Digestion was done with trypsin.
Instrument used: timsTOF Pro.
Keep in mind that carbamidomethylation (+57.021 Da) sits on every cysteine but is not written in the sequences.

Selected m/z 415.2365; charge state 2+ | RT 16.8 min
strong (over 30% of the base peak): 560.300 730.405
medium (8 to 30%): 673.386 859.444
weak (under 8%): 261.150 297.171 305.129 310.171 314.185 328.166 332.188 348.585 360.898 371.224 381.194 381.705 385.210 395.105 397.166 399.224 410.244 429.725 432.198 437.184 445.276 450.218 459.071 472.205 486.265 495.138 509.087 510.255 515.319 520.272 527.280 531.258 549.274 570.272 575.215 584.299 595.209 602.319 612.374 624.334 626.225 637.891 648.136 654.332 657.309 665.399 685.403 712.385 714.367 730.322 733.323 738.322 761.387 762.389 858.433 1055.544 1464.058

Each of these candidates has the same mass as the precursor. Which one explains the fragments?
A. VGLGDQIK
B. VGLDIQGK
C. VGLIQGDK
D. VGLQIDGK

Answer: B (VGLDIQGK). Count of matched b and y ions: 3 for A, 6 for B, 3 for C and 3 for D.

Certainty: 99%
Assigned peaks:
y3 332.188
b4 385.210
int GLDI 399.224
y4 445.276
y5 560.300
y6 673.386
y7-H2O 712.385
y7 730.405